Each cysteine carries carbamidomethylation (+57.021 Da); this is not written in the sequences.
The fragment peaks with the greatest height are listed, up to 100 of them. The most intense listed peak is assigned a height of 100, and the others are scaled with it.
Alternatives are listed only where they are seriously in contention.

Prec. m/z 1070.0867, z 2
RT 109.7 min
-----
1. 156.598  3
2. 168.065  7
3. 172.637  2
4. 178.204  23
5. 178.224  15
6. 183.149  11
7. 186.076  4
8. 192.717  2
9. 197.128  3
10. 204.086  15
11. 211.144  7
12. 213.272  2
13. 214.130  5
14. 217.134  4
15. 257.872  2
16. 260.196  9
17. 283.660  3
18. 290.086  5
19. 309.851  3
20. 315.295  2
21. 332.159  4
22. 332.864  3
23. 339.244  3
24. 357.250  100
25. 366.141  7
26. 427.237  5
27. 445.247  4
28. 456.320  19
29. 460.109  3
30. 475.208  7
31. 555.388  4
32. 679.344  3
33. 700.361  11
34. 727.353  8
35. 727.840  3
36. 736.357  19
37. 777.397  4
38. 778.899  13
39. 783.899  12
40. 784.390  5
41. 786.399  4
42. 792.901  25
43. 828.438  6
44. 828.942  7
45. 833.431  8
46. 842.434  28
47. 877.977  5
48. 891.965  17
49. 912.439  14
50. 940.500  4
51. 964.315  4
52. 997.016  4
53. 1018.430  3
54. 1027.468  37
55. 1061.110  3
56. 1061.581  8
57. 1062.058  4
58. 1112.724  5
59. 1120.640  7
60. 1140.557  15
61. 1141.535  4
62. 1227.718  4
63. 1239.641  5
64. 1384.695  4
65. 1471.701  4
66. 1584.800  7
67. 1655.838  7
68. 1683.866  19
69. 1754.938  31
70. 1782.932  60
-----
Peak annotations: y2 260.196, y3 357.250, y4 456.320, y5 555.388, y10 1112.724, y11 1227.718, b2 214.130, b4 475.208, b6 700.361, b8 912.439, b9 1027.468, b10 1140.557, b12 1384.695, b13 1471.701, b13^2+ 736.357, b14 1584.800, b14^2+ 792.901, b15 1683.866, b15^2+ 842.434, b16 1782.932, b16^2+ 891.965, b17^2+ 940.500, b18^2+ 997.016, b13-H2O^2+ 727.353, b13-NH3^2+ 727.840, b14-H2O^2+ 783.899, b14-NH3^2+ 784.390, b15-H2O^2+ 833.431, a16 1754.938, precursor-NH3^2+ 1061.581, internal-LP-CO 183.149, internal-VP 197.128, internal-LP 211.144, internal-LPFS 445.247
Top candidate: GRTCPKPDDLPFSIVVPLK
Confidence in the match: 99%
Modified residues: only the fixed ones
Elemental formula: C97H159N25O27S
Monoisotopic mass: 2138.1558 Da
Precursor mass error: +1.4 ppm
Cleavages seen: 13 of 18

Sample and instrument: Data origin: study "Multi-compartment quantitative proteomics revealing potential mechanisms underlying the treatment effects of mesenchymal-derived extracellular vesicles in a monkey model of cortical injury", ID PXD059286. Material from Macaca mulatta was analysed. Digestion protease: trypsin. Spectra were acquired by HCD fragmentation; the instrument was Orbitrap Fusion Lumos.